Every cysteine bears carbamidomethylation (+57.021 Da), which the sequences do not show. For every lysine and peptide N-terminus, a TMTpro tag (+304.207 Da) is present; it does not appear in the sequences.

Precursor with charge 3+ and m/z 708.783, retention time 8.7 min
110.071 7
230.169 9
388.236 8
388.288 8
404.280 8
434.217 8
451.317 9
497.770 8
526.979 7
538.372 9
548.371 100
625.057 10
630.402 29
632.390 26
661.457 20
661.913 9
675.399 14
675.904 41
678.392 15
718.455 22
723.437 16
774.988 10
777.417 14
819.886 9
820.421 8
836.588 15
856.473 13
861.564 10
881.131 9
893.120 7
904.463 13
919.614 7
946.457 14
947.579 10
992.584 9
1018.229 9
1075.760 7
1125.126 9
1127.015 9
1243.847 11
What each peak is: {"y1 +K": 451.317, "y2 +P": 548.371, "y3 +L": 661.457, "y5 +SL": 861.564, "b1 +V": 404.280, "b2 +K": 836.588, "b6^2": 632.390, "b7^2 +S": 675.904, "b8-H2O^2": 723.437}
Interpretation: VKPAVCSLLPK (secure, 99%)
Molecular formula: C79[13C]21H173N17[15N]6O23S
From protein: Kelch-like protein 36 (KLHL36, Q8N4N3)
Position in protein: 249-259
Taxon: Homo sapiens
Precursor neutral mass: 2123.327 Da
Order not shown by the fragments: P3-C6

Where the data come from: Taxonomy: Homo sapiens. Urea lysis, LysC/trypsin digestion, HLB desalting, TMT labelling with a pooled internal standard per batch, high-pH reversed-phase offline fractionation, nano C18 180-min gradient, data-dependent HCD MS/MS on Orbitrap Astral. Sample details: run type: fraction series; material: spinal cord tissue; extract: high-pH reversed-phase peptide fraction; fraction: 55. Proteolytic enzyme: trypsin. Spectra were acquired by HCD fragmentation; the instrument was Orbitrap Astral.